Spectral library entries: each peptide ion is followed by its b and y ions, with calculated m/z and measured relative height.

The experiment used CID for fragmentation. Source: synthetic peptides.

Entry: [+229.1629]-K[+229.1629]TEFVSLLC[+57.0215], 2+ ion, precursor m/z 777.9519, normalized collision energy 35
292.133 3 y2
482.797 6 b4(2+)
532.331 14 b5(2+)
575.847 59 b6(2+)
587.428 2 b1
632.389 62 b7(2+)
688.931 100 b8(2+)
817.518 4 b3
964.587 4 b4
1063.655 9 b5
1150.687 5 b6
1263.771 6 b7
1376.855 4 b8

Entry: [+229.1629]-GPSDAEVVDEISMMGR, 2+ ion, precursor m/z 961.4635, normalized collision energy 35
287.192 4 b1
363.181 1 y3
471.276 6 b3
494.221 3 y4
568.776 3 y10(2+)
581.253 9 y5
586.303 100 b4
657.341 8 b5
694.337 27 y6
769.845 2 y14(2+)
786.383 41 b6
818.371 2 y15(2+)
823.380 100 y7
885.452 33 b7
938.407 18 y8
984.520 21 b8
1037.475 17 y9
1099.547 78 b9
1136.544 24 y10
1228.589 24 b10
1265.586 9 y11
1336.624 97 y12
1341.674 11 b11
1428.706 3 b12
1451.651 4 y13
1538.682 2 y14
1559.746 2 b13
1635.735 10 y15
1690.786 2 b14
1747.808 6 b15

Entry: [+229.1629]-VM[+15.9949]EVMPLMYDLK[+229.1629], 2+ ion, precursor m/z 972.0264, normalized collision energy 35
329.239 22 b1
376.276 56 y1
476.274 3 b2
489.360 100 y2
506.291 2 y6(2+)
604.387 25 y3
605.317 27 b3
620.338 8 y8(2+)
704.385 19 b4
734.393 31 y10(2+)
767.450 25 y4
807.911 11 y11(2+)
835.426 50 b5
898.491 31 y5
932.478 11 b6
1011.575 8 y6
1045.562 8 b7
1108.627 91 y7
1176.603 8 b8
1239.668 58 y8
1338.736 16 y9
1339.666 23 b9
1454.693 47 b10
1467.779 6 y10
1567.777 14 b11
1614.814 16 y11

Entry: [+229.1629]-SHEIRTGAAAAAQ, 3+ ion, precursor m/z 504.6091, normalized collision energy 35
147.076 6 y1
218.114 10 y2
289.151 2 y3
408.720 7 y9(2+)
426.748 1 b5(2+)
541.301 3 b8(2+)
576.820 10 b9(2+)
583.304 2 b3
612.338 51 b10(2+)
647.857 100 b11(2+)
683.375 46 b12(2+)